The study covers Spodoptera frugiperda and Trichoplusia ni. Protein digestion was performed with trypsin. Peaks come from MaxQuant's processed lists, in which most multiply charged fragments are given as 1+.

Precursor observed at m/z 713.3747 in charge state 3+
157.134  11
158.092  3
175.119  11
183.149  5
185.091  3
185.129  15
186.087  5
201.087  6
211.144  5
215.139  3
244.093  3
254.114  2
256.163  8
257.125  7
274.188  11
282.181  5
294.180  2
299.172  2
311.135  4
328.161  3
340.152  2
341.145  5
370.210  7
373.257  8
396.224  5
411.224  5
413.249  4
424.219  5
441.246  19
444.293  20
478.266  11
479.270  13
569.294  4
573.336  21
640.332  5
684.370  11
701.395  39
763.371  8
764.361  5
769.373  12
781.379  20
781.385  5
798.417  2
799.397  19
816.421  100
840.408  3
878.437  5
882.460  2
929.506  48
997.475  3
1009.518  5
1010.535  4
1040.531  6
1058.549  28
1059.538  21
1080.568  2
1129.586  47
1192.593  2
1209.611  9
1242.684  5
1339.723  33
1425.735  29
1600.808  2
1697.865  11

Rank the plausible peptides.
ALANAPSSSPLAEIDQEAVVR
Posterior probability: 0.99

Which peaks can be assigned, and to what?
{"y7+": 816.421, "y8+": 929.506, "y10+": 1129.586, "y6+": 701.395, "y12+": 1339.723, "y9+": 1058.549, "y5+": 573.336, "y4+": 444.293, "b5+": 441.246, "b9+": 799.397, "b2+": 185.129, "y1+": 175.119, "y6-NH3+": 684.370, "a2+": 157.134, "y16+": 1697.865, "y2+": 274.188, "b13+": 1209.611, "y3+": 373.257, "b3+": 256.163, "b4+": 370.210, "internal ANA": 257.125, "y9-H2O+": 1040.531, "internal AE": 201.087, "internal PL-CO": 183.149, "internal PL": 211.144, "internal AN": 186.087, "b9-H2O+": 781.385, "b10-H2O+": 878.437, "internal PLA": 282.181, "b5-NH3+": 424.219, "internal PLAE": 411.224, "a5+": 413.249, "internal PSSSPL": 569.294, "internal DQ": 244.093, "internal PS": 185.091, "y1-NH3+": 158.092, "y15+": 1600.808, "b12+": 1080.568, "b13-NH3+": 1192.593, "y7-H2O+": 798.417, "internal LAN": 299.172}

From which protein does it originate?
Condensin complex subunit 3 isoform X1 (LOC118274883, A0A9R0DT66, Spodoptera frugiperda), residues 796 to 816 (shared; other genes: 1).